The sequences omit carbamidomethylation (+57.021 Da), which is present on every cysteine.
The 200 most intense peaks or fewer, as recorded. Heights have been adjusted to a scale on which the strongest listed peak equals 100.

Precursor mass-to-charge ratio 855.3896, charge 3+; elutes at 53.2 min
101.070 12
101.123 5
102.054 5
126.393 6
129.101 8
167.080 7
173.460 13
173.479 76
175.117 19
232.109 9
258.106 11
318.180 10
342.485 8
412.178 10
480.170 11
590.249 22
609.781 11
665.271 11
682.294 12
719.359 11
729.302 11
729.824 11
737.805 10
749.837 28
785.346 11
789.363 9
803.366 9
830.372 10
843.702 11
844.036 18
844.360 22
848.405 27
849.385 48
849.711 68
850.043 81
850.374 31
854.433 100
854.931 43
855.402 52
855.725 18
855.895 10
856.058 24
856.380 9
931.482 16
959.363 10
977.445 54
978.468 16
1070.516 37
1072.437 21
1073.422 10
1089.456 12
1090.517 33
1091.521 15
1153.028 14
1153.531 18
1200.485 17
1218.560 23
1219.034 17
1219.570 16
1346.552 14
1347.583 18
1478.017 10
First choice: QMEDDRNSLQEQLEEESEAKR [90%]
Chemical formula: C101H166N32O44S; Theoretical neutral mass: 2563.1456 Da; Precursor mass error: +0.5 ppm; Explained intensity: 33%; Bonds covered: 9 of 20; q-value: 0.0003; Source protein: Myosin-11-like isoform X1 (ROHU_015601, A0A498NNZ3); Protein positions: 1216-1236; Precursor neutral mass: 2563.147 Da; Order not fixed by the main ion series: E3-L9, Q10-E11, E16-K20
Matched peaks: 977.445: y(8), 849.385: p-H2O^3+, 1090.517: y(9), 848.405: y(7), 1218.560: y(20)^2+, 1072.437: b(9)-NH3, 175.117: y(1), 1153.531: y(19)^2+ isotope, 1200.485: b(10)-NH3, 1091.521: y(9) isotope, 1346.552: b(11), 1153.028: y(19)^2+, 1089.456: b(9), 101.070: a(1), 258.106: int QE, 719.359: y(6), 729.302: b(12)-NH3^2+, 785.346: b(13)-H2O^2+, 480.170: b(8)-NH3^2+, 665.271: b(11)-NH3^2+, 729.824: y(12)-NH3^2+, 737.805: b(12)^2+, 959.363: b(8)-NH3, 232.109: a(2), 102.054: imm E

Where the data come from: Biological source: Labeo rohita. Proteins were proteolysed with trypsin. MS/MS on Orbitrap Fusion, fragmentation by HCD.